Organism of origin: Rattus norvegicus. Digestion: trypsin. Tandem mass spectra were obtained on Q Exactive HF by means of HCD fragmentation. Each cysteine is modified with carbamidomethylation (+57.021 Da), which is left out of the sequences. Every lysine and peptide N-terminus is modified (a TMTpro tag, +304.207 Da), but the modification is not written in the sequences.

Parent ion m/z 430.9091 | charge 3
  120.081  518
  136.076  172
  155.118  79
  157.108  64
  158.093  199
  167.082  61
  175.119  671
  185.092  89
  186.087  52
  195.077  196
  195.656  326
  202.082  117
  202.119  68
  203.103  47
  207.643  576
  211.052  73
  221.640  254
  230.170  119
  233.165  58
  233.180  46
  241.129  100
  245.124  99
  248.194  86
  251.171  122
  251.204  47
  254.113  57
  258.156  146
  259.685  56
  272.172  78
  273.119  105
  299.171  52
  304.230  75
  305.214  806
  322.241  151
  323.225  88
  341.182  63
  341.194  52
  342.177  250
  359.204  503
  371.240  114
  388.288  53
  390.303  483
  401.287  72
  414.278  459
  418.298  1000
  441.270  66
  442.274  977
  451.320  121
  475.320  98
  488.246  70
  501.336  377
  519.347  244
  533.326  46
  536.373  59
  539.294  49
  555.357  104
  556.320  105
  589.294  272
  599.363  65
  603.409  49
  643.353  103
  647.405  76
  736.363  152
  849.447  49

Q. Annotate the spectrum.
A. 175.119 is y1, 359.204 is y3, 488.246 is y4, 589.294 is y5, 736.363 is y6, 849.447 is y7, 442.274 is b1, 221.640 is b1^2+, 555.357 is b2, 157.108 is y1-18, 158.093 is y1-17, 245.124 is y2-17, 341.194 is y3-18, 342.177 is y3-17, 414.278 is a1, 120.081 is imm F, 305.214 is intact tag

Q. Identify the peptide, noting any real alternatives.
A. HLFTEPSR
P(correct): 99%

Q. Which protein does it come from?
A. Transmembrane protein 135 (Tmem135, Q5U4F4), residues 280 to 287 (other genes whose proteins hold it: 1).

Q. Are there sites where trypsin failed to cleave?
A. Missed cleavages: none.